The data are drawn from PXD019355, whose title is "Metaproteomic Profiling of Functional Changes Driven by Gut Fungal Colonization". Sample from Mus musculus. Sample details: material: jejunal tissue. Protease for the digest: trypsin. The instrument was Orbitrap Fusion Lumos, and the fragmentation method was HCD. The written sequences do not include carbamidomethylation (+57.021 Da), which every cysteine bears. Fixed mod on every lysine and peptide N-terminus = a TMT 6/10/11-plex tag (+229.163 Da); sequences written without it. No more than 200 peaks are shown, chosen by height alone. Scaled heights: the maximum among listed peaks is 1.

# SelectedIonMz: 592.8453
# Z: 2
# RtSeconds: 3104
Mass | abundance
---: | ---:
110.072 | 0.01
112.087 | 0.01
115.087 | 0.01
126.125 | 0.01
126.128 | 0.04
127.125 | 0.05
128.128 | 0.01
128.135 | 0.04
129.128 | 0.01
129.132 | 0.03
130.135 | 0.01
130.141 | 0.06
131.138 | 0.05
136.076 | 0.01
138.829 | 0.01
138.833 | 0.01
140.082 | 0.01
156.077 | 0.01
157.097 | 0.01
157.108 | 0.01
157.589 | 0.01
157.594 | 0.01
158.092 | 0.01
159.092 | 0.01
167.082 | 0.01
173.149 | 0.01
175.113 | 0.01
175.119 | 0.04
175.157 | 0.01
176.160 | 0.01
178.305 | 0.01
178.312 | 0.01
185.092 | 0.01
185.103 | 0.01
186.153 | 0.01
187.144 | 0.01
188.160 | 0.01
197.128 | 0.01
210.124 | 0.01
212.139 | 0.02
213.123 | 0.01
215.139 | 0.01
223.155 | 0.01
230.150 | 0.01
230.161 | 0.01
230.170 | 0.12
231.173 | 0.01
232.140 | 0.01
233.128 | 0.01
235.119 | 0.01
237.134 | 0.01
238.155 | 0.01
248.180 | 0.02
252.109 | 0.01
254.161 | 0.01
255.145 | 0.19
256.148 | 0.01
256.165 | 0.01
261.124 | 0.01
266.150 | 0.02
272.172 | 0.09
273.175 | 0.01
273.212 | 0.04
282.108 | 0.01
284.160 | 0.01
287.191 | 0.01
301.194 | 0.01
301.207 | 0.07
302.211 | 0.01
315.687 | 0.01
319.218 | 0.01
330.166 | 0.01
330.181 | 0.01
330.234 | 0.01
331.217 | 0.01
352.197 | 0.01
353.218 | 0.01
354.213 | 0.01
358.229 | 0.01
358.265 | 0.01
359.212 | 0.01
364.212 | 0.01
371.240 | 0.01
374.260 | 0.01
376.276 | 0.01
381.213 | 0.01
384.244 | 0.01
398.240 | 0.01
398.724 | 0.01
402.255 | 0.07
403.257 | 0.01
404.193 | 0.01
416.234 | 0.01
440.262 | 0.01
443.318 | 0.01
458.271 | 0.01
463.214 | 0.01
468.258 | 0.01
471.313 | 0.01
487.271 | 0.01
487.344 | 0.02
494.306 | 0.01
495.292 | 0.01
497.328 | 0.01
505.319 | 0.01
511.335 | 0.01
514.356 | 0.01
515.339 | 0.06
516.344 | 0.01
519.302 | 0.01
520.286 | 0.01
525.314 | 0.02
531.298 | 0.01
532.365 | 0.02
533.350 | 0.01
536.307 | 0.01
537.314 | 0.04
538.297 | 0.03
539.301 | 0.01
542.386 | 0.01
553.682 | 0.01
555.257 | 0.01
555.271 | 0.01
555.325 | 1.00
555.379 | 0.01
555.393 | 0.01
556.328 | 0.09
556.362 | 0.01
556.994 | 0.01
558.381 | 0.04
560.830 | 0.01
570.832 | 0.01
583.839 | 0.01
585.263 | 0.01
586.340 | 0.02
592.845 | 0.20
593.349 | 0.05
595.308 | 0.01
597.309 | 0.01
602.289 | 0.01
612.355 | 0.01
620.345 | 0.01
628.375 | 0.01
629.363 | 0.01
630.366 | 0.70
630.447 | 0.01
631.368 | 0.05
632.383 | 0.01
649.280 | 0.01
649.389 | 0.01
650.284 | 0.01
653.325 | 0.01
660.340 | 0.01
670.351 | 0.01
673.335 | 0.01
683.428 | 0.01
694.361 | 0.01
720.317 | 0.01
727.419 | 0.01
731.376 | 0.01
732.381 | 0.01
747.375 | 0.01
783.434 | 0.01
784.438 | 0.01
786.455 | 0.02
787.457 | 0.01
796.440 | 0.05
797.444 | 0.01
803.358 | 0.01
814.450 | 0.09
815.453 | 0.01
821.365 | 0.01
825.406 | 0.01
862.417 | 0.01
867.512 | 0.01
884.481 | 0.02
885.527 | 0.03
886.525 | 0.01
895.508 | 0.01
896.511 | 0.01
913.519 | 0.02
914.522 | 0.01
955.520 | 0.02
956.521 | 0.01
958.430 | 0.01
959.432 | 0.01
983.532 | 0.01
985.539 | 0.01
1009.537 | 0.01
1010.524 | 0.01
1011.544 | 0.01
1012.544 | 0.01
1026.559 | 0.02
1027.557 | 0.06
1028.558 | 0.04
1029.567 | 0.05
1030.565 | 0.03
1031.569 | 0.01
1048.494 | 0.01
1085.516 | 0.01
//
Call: ATLDPSVPR (firm, 99%)
Mass error: -0.3 ppm
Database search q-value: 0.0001
Protein: Cytochrome P450 2B10 (Cyp2b10, P12791)
Position in protein: 254-262
Precursor neutral mass: 1183.676 Da
Stretches of unproven order: none
Assigned peaks: y5 = 555.325; b4 = 630.366; prec^2 = 592.845; y2-17 = 255.145; whole tag = 230.170; b6 = 814.450; y2 = 272.172; y5 iso1 = 556.328; b1 = 301.207; b2 = 402.255; b3 = 515.339; reporter = 130.141; reporter = 127.125; b4 iso1 = 631.368; reporter = 131.138; prec^2 iso1 = 593.349; b6-18 = 796.440; y5-18 = 537.314; reporter = 128.135; y1 = 175.119; a1 = 273.212; reporter = 126.128; reporter = 129.132; a7 = 885.527; y5-17 = 538.297; b7 = 913.519; a3 = 487.344; internal PSV-18 = 266.150; y8 = 884.481; a6 = 786.455; a2 = 374.260; y3 = 371.240; internal PSV = 284.160; internal PS = 185.092; internal PS-18 = 167.082; y3-17 = 354.213; b5 = 727.419; b4-18 = 612.355; y1-17 = 158.092; y2-17 iso1 = 256.148; b7-18 = 895.508; b6 iso1 = 815.453; b3-18 = 497.328; b2-18 = 384.244; prec-18^2 = 583.839; y2-18 = 254.161; y7 = 783.434; y4 = 458.271; b6-18 iso1 = 797.444; y7 iso1 = 784.438; y4-18 = 440.262; internal PSVP = 381.213; y6 = 670.351; y6-17 = 653.325; whole tag iso1 = 231.173; y1-18 = 157.108; internal TLD = 330.166; internal TL = 215.139; reporter = 128.128; internal TL-28 = 187.144; y2 iso1 = 273.175; internal VP = 197.128; a7 iso1 = 886.525; b3 iso1 = 516.344; b1 iso1 = 302.211; b7 iso1 = 914.522; reporter = 130.135; y5-17 iso1 = 539.301; b7-18 iso1 = 896.511; internal PS-28 = 157.097; b2 iso1 = 403.257; imm(R-17) = 112.087; reporter = 126.125; reporter = 129.128; a6 iso1 = 787.457